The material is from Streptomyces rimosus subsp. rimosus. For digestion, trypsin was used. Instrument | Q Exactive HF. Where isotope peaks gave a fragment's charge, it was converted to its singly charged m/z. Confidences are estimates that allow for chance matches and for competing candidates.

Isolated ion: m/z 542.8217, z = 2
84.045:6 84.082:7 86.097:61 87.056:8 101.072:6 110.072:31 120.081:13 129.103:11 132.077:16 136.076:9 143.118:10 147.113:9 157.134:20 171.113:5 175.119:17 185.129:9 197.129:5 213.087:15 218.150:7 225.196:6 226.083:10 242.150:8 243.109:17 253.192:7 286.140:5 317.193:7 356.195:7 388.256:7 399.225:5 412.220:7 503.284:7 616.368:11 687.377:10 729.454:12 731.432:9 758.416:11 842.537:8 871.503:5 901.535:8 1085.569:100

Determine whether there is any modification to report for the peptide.
Modifications to report: none.

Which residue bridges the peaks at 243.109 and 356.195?
Difference 113.086, in line with leucine or isoleucine (L/I) (residue mass 113.084).

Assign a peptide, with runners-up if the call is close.
NQLLLDGIAK (prob. 99%)

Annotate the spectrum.
84.045,immonium Q-NH3
84.082,immonium K-NH3
86.097,immonium L/I
87.056,a1
101.072,immonium Q
129.103,y1-H2O
147.113,y1
218.150,y2
226.083,b2-NH3
242.150,internal-GIA
243.109,b2
286.140,internal-LDG
356.195,b3
388.256,y4
399.225,internal-LLDG
503.284,y5
616.368,y6
729.454,y7
842.537,y8

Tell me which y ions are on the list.
y1, y2, y4, y5, y6, y7 and y8.